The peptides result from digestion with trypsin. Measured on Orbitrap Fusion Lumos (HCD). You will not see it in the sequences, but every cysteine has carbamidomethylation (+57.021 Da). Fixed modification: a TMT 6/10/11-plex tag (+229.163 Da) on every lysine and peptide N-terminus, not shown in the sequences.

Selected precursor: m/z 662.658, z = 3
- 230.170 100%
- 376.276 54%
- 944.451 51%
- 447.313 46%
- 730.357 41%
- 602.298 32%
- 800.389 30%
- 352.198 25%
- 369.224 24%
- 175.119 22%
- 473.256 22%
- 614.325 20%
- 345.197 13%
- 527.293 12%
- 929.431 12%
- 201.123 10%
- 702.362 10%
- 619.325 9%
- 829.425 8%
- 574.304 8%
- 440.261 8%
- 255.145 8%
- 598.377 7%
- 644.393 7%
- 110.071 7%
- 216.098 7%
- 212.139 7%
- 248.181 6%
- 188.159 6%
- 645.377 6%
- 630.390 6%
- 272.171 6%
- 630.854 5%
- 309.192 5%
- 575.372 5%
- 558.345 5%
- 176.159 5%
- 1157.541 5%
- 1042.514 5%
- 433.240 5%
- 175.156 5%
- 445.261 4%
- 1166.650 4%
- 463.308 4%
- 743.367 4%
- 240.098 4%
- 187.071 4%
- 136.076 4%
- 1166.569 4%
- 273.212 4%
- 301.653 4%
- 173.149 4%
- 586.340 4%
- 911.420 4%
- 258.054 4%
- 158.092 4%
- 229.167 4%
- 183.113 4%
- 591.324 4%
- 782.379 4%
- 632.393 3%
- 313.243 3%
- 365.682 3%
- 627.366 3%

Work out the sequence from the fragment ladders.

Precursor at m/z 662.658 and 3+, hence neutral mass 1984.952 Da.

Start at 19.018 (water plus a proton) and follow the y series from the C-terminus:
y1 175.119: +156.101 = R
y2 272.171: +97.052 = P
y3 369.224: +97.053 = P
y4 440.261: +71.037 = A
y5 527.293: +87.032 = S
y6 614.325: +87.032 = S
y7 743.367: +129.042 = E
y8 800.389: +57.022 = G
y9 929.431: +129.042 = E
y10 1042.514: +113.083 = L/I
y11 1157.541: +115.027 = D
From the last y ion up to MH+: 828.42 = a stretch of undetermined residues

Beginning at a proton (1.007), read the b ions from the N-terminus:
b1 345.197: +344.190 = D with the terminal +229.16
b2 473.256: +128.059 = Q
b3 602.298: +129.042 = E
b4 730.357: +128.059 = Q
b5 829.425: +99.068 = V
b6 944.451: +115.026 = D

The spectrum is assigned to DQEQVDLEGESSAPPR, calculated mass 1984.954 Da. Telling L from I takes more than these masses.

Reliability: 99%
Labelled peaks:
y1-NH3	158.09
y1	175.12
int. EG	187.07
cleaved tag	230.17
y2-NH3	255.15
y2	272.17
b1	345.20
y3-NH3	352.20
y3	369.22
y4	440.26
a2	445.26
b2	473.26
y5	527.29
a3	574.30
b3	602.30
y6	614.33
a4	702.36
b4	730.36
y7	743.37
y8-H2O	782.38
y8	800.39
b5	829.43
y9-H2O	911.42
y9	929.43
b6	944.45
y10	1042.51
y11	1157.54